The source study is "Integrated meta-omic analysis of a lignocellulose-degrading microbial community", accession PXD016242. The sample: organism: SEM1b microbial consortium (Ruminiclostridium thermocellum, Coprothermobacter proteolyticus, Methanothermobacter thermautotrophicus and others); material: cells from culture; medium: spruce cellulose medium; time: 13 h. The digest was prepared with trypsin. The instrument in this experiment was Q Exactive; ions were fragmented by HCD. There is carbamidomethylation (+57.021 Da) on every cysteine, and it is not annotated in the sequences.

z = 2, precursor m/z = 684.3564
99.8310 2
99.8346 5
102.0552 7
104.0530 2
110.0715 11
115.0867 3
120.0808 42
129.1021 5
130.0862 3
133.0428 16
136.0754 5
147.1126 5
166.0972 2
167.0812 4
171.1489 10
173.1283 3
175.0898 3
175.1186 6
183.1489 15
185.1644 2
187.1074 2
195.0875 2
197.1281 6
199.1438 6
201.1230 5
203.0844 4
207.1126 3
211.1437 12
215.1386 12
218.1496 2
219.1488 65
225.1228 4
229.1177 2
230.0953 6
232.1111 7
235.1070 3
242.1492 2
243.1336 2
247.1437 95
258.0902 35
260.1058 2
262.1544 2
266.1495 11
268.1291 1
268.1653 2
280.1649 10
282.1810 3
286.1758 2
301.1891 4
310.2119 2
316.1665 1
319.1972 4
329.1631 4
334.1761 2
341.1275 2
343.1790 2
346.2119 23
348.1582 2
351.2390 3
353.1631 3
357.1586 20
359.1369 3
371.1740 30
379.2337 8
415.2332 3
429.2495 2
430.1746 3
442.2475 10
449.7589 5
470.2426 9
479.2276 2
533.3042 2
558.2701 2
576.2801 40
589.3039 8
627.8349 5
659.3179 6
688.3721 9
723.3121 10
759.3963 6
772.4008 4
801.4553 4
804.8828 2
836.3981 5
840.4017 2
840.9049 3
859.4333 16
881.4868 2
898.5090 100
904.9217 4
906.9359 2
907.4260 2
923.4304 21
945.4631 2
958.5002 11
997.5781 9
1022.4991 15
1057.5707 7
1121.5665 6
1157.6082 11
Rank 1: VFVVSIM[+15.9949]PCTAK [near certain, 99%]
Mods: oxidation on M7 | Elemental formula: C61H102N14O17S2 | Explained intensity: 47% | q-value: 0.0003 | Organism: Acetivibrio thermocellus | Residues whose order the peaks leave open: V1-F2
Assignments:
247.1437  b(2)
219.1488  a(2)
120.0808  immonium F
576.2801  y(5)
346.2119  b(3)
923.4304  y(8)
133.0428  immonium C(cam)
859.4333  y(8)-CH4SO
1022.4991  y(9)
958.5002  y(9)-CH4SO
723.3121  y(6)
1057.5707  y(10)-CH4SO
1121.5665  y(10)
659.3179  y(6)-CH4SO
147.1126  y(1)
201.1230  y(2)-NH3
129.1021  y(1)-H2O
836.3981  y(7)
319.1972  y(3)
772.4008  y(7)-CH4SO
301.1891  y(3)-H2O
359.1369  internal PCT
130.0862  y(1)-NH3
430.1746  internal PCTA
286.1758  internal VVS
348.1582  internal SIM[+15.9949]
341.1275  internal PCT-H2O
268.1653  internal VVS-H2O
558.2701  y(5)-H2O
479.2276  y(4)
218.1496  y(2)
104.0530  immonium M
Apparently also in the isolation window: LPCVPIVGNTAAR [z=2] - y(1) 175.1186, b(2) 211.1437, b(3) 371.1740, b(4) 470.2426, y(6) 589.3039, y(7) 688.3721, y(8) 801.4553, y(9) 898.5090, y(10) 997.5781, y(11) 1157.6082